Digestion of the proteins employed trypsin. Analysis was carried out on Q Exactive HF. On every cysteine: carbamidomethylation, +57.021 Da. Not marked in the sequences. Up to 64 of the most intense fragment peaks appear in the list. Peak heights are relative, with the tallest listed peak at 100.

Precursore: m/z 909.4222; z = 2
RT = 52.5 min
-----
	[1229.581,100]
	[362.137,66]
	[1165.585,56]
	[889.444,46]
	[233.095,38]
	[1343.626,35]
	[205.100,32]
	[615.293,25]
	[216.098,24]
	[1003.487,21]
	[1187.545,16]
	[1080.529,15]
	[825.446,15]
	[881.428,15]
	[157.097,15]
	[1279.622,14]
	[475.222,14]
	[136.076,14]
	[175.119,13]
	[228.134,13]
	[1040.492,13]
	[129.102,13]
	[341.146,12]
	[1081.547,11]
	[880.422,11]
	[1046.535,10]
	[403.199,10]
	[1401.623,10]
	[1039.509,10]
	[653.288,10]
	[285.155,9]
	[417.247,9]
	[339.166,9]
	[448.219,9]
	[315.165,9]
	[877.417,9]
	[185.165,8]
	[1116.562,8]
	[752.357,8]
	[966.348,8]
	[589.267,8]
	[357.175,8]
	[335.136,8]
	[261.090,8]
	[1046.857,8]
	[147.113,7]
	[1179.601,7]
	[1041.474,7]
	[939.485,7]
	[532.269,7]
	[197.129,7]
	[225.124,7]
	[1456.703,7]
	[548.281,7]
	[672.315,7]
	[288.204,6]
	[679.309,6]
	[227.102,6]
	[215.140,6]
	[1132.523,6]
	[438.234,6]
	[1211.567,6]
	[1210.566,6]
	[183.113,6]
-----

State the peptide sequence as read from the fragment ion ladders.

The precursor, m/z 909.4222 with charge state 2+, has neutral mass 1816.830 Da.

The y ions, taken from the C-terminus, build up from water plus a proton (19.018):
y1 175.119: +156.101 = R
y2 288.204: +113.085 = L/I
y3 417.247: +129.043 = E
y4 532.269: +115.022 = D
y5 679.309: +147.040 = M(+15.99)
y7 889.444: +210.135 = a gap that could be L/I + P
y8 1003.487: +114.043 = N
y9 1132.523: +129.036 = E
y10 1229.581: +97.058 = P
y11 1343.626: +114.045 = N
y12 1456.703: +113.077 = L/I
End of the y ladder to MH+: 361.13 = a stretch of undetermined residues

b series, N-terminal end first, starting from the mass of a proton (1.007):
b2 233.095: +232.088 = a gap that could be M + T
b3 362.137: +129.042 = E
b4 475.222: +113.085 = L/I
b5 589.267: +114.045 = N

Combined: [232.088 Da]ELNPEN[210.135 Da]M[Oxidation]DELR. These steps give only the mass of each gap. L stands for leucine or isoleucine, which have the same mass.

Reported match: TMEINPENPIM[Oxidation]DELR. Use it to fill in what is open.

Gap 232.088 -> TM (232.088)
Gap 210.135 -> PI (210.137)
Whole peptide: calculated 1816.834 Da, measured 1816.830.

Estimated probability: 99%
Ions assigned: {"y1": 175.12, "a2": 205.10, "internal-PE": 227.10, "internal-IN": 228.13, "b2": 233.10, "internal-ME": 261.09, "y2": 288.20, "internal-EIN-H2O": 339.17, "internal-NPE": 341.15, "internal-EIN": 357.18, "b3": 362.14, "y3": 417.25, "b4": 475.22, "y4": 532.27, "b5": 589.27, "y10++": 615.29, "y11++": 672.32, "y5": 679.31, "y7-CH4SO": 825.45, "y7": 889.44, "y8-CH4SO": 939.49, "y8": 1003.49, "y9": 1132.52, "y10-CH4SO": 1165.59, "y10-H2O": 1211.57, "y10": 1229.58, "y11-CH4SO": 1279.62, "y11": 1343.63, "y12": 1456.70}